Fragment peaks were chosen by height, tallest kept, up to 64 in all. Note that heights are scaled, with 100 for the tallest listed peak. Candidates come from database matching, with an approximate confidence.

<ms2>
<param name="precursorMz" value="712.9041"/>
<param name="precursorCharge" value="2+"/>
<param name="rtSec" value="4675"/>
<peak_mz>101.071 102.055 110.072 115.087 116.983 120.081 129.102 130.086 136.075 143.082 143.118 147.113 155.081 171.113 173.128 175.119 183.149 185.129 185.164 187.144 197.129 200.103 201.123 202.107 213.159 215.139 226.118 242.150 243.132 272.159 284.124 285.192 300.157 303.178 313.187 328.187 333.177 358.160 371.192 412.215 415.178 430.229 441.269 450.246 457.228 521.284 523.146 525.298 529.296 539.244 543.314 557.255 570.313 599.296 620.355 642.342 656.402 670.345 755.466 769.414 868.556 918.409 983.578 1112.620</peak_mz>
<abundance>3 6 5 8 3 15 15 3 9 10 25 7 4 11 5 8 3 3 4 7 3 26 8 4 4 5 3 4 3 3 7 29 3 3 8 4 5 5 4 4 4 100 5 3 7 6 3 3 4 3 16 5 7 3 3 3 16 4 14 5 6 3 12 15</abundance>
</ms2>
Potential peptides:
- AAGIEDLVIIPGEK (99%)
Modifications: none
Theoretical neutral mass: 1423.7922 Da
Precursor mass error: +1.0 ppm
Matched intensity: 77%
Bonds covered: 11 of 13
Protein: Sarcosine-dimethylglycine methyltransferase (Esi_0700_0001, D7G5Z7)
Taxon: Ectocarpus siliculosus
Observed mass: 1423.794 Da
Order not fixed by the main ion series: G12-E13
Labelled peaks: 430.229 y4; 285.192 a4; 200.103 b3; 143.118 internal-GI-CO; 543.314 y5; 656.402 y6; 1112.620 y10; 129.102 y1-H2O; 755.466 y7; 983.578 y9; 171.113 internal-GI; 143.082 b2; 115.087 a2; 313.187 b4; 284.124 internal-PGE; 147.113 y1; 457.228 internal-EDLV; 102.055 imm. E; 868.556 y8; 441.269 internal-DLVI; 333.177 y3; 769.414 b8; 215.139 internal-IE-CO; 358.160 internal-IED; 557.255 b6; 242.150 internal-AGI; 670.345 b7; 213.159 internal-LV; 328.187 internal-DLV; 155.081 internal-PG; 412.215 y4-H2O; 185.164 internal-LV-CO; 371.192 internal-AGIE; 539.244 b6-H2O; 243.132 internal-IE; 300.157 internal-GIE; 130.086 y1-NH3; 525.298 y5-H2O; 642.342 a7

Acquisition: Origin (species): Ectocarpus siliculosus. Experimental condition: strain: Ec32; material: histones from isolated nuclei; extract: acid-extracted histones, SDS-PAGE gel band, protease digest. Digestion: trypsin. Instrument: Q Exactive HF-X (fragmentation by HCD).